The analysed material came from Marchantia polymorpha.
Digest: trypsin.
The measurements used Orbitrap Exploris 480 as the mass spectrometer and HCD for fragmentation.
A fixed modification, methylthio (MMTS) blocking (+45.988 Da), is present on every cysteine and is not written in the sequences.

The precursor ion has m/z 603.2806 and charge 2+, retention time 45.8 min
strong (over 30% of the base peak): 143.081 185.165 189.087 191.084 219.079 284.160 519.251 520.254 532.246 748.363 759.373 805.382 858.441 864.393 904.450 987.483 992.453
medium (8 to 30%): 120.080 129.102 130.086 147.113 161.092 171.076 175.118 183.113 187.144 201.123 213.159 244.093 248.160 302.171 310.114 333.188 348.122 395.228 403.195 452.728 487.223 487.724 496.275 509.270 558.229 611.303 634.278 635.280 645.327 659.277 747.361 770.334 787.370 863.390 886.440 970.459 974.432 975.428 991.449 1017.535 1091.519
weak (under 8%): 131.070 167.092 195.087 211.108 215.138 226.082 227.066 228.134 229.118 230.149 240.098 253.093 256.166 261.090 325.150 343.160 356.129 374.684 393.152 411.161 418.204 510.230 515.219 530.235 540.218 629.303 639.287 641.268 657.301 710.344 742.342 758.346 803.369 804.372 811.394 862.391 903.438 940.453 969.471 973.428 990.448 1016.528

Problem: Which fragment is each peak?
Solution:
175.12 → y1
418.20 → y3
532.25 → y4
645.33 → y5
759.37 → y6
858.44 → y7
987.48 → y8
219.08 → b2
348.12 → b3
515.22 → y4-NH3
742.34 → y6-NH3
969.47 → y8-H2O
970.46 → y8-NH3
191.08 → a2
325.15 → internal-EVN-H2O
343.16 → internal-EVN

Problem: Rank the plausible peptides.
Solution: SMEVNINNER (99%)
Probably co-isolated: STLVGHDTFTK/2 at m/z 603.31, with y1 147.11, b2 189.09, y2 248.16, b3 302.17, y3 395.23, y4 496.28, y5 611.30, b7 710.34, y6 748.36, y7 805.38, b8 811.39, y8 904.45, y9 1017.54